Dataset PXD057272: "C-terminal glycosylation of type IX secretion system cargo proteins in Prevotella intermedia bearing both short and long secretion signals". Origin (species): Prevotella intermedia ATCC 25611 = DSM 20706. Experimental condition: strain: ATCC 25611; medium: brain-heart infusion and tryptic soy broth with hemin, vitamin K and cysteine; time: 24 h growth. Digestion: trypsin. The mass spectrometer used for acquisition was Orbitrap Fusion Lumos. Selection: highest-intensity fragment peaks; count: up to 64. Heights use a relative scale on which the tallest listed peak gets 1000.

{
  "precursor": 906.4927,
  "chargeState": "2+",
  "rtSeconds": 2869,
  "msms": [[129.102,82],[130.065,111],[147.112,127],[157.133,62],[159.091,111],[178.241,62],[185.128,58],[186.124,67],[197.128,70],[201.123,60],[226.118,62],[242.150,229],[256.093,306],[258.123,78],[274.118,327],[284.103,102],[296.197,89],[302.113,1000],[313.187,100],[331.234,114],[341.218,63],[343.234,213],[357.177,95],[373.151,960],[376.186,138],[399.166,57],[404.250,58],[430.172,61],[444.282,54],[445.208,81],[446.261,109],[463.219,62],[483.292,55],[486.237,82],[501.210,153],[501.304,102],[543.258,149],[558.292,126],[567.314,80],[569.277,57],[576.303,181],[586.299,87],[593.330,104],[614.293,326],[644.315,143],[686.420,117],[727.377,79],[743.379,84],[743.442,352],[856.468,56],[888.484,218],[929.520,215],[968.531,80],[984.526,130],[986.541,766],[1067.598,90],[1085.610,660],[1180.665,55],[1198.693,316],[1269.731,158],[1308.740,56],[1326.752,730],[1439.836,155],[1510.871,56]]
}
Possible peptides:
1. DWAIGAIVGWGK[+57.0215]GTPVK, 0.90
Molecular formula: C85H130N22O22
Theoretical neutral mass: 1810.9730 Da
Matched intensity: 74%
Bond coverage: 14 of 16
Protein: Outer membrane protein beta-barrel domain-containing protein (CTI16_07060, A0A2G8I5Q7)
Order not shown by the fragments: D1-W2, P15-V16
Assigned peaks: b2 = 302.11 | b3 = 373.15 | y9 = 986.54 | y13 = 1326.75 | y10 = 1085.61 | y7 = 743.44 | a2 = 274.12 | b6 = 614.29 | y11 = 1198.69 | int AIG = 242.15 | y8 = 929.52 | y3 = 343.23 | y12 = 1269.73 | y14 = 1439.84 | b5 = 543.26 | y1 = 147.11 | y6 = 686.42 | imm W = 159.09 | y5 = 501.30 | b2-H2O = 284.10 | int AIGA = 313.19 | y10-H2O = 1067.60 | a6 = 586.30 | y1-H2O = 129.10 | b4 = 486.24 | y9-H2O = 968.53 | b7 = 727.38 | int WA = 258.12 | int PV = 197.13 | int GAIV = 341.22 | int AI-CO = 157.13 | int AI = 185.13 | y15 = 1510.87 | y13-H2O = 1308.74 | y5-H2O = 483.29 | y4 = 444.28